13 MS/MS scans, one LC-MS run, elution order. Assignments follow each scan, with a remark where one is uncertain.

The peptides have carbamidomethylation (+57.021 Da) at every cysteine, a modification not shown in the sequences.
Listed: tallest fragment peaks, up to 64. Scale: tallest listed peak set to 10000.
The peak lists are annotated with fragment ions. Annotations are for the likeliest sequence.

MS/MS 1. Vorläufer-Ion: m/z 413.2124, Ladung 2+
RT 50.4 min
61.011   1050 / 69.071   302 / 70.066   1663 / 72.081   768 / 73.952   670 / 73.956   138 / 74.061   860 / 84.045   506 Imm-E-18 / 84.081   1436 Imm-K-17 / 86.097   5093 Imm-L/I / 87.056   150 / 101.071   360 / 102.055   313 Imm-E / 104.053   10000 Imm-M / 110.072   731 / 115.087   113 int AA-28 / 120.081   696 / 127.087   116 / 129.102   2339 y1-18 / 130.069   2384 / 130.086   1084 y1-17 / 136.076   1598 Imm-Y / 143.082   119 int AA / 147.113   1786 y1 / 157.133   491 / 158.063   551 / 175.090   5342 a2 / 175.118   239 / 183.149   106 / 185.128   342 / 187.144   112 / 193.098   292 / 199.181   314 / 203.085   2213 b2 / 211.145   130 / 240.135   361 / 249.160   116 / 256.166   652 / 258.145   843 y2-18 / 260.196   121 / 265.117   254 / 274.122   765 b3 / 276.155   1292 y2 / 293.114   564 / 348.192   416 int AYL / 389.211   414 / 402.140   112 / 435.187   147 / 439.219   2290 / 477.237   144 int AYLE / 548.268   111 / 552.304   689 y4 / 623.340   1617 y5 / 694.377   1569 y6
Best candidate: MAAYLEK (more likely than not)

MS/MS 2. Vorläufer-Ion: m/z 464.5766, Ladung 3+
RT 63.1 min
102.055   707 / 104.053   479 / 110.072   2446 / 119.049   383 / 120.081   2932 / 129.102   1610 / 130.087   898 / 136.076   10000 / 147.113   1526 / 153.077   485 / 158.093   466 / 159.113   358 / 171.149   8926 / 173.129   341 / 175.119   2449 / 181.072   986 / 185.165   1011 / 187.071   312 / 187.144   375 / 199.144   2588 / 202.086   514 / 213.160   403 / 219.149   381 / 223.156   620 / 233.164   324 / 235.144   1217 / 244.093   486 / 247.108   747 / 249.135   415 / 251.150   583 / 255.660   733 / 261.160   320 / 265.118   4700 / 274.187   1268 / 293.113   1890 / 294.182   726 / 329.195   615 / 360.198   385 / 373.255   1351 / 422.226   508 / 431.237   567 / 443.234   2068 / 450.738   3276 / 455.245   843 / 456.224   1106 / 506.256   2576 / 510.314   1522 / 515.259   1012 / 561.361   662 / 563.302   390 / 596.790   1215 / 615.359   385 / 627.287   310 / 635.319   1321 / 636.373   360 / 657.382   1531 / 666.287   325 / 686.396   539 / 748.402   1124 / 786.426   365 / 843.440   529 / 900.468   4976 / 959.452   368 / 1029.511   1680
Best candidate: none found

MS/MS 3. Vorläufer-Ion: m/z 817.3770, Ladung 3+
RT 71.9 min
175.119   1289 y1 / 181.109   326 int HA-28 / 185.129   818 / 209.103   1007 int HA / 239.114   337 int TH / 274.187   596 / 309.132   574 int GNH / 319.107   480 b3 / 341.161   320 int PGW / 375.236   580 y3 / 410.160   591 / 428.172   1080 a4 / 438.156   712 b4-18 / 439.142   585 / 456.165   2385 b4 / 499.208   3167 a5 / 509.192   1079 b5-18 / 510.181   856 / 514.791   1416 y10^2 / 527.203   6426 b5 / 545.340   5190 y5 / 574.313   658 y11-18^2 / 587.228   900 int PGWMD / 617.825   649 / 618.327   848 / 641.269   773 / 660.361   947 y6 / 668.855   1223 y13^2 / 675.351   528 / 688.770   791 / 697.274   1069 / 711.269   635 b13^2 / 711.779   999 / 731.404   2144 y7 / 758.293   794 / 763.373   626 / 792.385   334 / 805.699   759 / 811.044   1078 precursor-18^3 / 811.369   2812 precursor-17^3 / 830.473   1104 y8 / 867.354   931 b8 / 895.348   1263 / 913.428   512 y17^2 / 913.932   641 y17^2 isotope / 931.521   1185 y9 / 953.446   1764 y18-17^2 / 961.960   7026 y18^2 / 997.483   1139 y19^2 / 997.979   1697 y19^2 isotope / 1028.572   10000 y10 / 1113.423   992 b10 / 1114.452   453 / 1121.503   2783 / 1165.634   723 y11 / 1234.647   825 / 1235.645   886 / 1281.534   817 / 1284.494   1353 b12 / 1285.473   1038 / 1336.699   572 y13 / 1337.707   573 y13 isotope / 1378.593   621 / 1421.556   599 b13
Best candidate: CGTHAPGWMDGNHPTVADGIVTR at M+1 (highly likely)

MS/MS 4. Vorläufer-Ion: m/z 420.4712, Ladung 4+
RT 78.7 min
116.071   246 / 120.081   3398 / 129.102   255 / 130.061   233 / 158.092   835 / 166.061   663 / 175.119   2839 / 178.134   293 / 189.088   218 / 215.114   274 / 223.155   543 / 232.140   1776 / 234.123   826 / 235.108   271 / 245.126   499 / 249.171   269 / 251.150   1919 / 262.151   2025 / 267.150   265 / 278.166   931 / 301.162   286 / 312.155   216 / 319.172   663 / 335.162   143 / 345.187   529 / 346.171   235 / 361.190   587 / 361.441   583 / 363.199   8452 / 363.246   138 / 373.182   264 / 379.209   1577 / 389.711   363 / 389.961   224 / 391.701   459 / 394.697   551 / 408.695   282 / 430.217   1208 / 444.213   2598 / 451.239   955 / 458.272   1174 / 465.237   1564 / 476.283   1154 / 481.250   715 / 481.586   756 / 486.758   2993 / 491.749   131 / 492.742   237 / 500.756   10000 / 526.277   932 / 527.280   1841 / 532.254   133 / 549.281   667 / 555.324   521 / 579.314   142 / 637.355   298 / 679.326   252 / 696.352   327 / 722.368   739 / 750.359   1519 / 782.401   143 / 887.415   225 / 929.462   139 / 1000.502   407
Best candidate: no confident match

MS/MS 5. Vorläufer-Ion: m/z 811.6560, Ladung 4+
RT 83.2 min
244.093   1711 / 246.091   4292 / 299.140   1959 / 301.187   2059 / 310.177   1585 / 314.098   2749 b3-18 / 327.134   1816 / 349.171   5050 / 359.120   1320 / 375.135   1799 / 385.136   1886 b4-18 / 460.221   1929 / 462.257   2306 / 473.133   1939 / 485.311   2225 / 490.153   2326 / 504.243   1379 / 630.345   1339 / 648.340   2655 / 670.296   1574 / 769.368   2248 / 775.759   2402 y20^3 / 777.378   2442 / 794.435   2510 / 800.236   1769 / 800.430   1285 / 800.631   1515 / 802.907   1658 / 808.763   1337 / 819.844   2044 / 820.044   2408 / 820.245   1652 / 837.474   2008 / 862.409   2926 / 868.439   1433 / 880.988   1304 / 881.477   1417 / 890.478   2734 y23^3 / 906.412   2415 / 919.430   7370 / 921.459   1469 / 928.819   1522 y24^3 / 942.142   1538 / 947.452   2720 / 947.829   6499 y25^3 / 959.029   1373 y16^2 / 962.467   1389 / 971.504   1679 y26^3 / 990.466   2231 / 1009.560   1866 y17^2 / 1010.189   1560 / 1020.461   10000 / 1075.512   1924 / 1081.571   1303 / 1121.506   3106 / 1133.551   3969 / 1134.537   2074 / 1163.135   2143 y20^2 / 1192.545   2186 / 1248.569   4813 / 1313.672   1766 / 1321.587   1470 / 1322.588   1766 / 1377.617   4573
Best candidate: ESDAGDCAIGHLTLEGYKQQELNGQILRK (more likely than not)
Another precursor seems to contribute: MNEDINEEWISDK [z=2] - b2 246.091; y3 349.171; b3 375.135; y4 462.257; y6 777.378; y8 1020.461; y9 1133.551; y10 1248.569; y11 1377.617

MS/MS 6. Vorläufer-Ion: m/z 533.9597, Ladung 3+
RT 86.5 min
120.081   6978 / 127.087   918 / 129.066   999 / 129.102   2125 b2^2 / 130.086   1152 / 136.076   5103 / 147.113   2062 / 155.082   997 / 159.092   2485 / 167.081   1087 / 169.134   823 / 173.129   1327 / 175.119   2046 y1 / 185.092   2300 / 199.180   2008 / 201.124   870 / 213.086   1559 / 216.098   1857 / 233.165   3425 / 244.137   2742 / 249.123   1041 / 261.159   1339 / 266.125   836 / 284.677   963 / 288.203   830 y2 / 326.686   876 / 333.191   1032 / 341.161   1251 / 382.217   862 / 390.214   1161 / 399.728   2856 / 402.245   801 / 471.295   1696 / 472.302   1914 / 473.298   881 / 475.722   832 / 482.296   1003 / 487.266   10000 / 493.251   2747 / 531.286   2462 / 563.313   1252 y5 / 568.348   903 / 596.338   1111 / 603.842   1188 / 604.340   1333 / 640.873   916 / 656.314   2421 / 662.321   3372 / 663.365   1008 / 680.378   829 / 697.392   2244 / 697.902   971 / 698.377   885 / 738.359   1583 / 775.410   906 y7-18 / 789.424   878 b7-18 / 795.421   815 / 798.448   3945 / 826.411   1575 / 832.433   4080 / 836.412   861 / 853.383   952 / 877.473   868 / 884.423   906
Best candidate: KKNAIHDVMTSSLR (about even)

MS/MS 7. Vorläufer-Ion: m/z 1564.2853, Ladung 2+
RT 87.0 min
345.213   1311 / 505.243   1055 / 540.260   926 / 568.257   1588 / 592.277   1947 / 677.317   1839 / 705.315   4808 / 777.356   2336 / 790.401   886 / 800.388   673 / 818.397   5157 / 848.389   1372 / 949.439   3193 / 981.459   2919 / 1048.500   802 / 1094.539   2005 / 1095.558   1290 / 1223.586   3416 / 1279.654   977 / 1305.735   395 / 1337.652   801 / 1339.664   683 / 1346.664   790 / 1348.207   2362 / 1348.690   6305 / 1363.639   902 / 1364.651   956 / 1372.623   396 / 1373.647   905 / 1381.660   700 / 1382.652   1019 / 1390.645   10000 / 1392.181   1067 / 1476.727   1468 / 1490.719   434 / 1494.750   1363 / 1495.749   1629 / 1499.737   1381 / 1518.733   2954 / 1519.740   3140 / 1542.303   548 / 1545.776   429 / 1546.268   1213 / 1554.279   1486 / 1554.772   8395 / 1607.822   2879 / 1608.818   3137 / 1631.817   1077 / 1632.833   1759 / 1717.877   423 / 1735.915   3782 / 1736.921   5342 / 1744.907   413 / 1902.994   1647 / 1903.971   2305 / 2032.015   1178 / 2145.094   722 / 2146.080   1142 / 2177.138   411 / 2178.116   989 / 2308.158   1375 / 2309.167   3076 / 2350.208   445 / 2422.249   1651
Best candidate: not identified

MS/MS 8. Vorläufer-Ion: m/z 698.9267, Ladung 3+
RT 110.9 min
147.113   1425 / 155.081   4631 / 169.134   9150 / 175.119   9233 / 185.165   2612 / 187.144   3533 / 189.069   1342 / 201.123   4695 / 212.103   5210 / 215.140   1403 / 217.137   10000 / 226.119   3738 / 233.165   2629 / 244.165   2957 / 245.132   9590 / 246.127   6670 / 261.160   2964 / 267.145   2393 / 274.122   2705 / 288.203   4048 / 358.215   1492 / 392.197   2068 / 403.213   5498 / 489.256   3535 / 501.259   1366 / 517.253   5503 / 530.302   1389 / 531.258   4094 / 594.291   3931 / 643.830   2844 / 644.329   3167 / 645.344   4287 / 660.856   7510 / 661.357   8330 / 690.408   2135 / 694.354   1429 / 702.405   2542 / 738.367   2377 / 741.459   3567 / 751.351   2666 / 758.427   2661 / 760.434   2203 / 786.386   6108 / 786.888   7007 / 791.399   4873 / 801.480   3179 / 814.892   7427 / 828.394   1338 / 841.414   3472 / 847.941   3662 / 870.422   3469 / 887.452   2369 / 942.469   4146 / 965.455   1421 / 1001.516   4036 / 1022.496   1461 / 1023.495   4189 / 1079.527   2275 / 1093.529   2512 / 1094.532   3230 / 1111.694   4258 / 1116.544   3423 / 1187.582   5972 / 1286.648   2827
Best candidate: unassigned

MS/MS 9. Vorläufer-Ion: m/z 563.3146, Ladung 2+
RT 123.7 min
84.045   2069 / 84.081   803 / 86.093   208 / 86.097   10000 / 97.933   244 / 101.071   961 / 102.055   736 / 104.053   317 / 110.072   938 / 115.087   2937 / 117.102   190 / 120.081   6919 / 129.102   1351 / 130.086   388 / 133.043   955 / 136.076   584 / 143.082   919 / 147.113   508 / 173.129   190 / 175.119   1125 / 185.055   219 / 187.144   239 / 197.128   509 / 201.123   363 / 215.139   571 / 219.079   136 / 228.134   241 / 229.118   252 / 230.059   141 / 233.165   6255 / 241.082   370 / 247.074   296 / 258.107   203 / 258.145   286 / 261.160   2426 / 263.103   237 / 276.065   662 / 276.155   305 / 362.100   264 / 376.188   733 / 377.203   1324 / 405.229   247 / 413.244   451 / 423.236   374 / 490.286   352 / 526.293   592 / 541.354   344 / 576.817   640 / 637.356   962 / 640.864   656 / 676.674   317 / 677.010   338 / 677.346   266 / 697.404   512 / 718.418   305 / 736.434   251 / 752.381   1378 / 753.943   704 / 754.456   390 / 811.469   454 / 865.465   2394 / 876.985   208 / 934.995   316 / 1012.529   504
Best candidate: no reliable match

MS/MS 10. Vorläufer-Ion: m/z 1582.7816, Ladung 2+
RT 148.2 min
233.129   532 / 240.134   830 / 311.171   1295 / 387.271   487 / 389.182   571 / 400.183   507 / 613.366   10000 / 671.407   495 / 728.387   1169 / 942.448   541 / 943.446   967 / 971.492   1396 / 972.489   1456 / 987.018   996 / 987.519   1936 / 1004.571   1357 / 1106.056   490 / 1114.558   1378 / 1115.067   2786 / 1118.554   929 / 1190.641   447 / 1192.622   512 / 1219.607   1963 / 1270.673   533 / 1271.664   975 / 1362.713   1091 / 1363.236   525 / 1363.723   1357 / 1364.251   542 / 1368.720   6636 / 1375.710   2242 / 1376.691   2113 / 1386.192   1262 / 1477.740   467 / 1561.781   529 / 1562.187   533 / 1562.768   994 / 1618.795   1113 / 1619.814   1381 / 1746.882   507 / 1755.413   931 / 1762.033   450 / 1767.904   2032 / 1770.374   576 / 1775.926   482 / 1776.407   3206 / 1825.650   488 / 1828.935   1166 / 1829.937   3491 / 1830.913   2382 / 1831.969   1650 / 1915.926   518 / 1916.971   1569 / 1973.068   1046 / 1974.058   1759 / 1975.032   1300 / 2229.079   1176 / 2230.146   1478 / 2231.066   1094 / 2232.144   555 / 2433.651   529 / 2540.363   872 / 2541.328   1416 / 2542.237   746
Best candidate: none found

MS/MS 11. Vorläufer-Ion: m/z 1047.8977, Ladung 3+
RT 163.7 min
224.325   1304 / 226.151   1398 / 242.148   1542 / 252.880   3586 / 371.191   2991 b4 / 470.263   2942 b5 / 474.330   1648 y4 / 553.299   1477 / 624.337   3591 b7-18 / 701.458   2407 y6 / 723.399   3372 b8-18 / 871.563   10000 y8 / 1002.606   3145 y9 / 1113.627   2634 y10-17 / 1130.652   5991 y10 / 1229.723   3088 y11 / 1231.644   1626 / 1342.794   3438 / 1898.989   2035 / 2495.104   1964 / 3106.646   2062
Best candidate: AADLVATVGQNNPYSQAVLVQMGIVQTLLK (highly likely)
Error: -6.1 ppm | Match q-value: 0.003

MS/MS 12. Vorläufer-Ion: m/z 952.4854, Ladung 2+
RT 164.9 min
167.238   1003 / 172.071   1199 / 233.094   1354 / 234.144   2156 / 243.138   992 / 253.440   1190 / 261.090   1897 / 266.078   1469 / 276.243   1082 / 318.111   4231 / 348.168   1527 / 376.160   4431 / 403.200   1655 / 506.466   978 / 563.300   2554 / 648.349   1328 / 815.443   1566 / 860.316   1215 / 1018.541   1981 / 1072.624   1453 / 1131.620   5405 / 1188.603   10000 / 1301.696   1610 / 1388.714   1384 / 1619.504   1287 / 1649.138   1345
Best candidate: none found

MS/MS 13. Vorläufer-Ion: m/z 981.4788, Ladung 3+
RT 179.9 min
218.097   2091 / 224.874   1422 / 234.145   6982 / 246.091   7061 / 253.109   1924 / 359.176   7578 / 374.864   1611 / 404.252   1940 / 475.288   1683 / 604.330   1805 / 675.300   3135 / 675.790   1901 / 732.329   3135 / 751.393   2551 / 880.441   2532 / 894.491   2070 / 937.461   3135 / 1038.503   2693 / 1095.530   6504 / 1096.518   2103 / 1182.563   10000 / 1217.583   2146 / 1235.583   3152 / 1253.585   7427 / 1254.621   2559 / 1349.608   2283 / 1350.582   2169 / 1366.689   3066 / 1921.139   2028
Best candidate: no peptide assigned

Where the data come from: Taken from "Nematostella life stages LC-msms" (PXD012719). Material from Nematostella vectensis was analysed. Peptides were generated by digestion with trypsin. The fragmentation method was HCD, and the measurements were made on Q Exactive.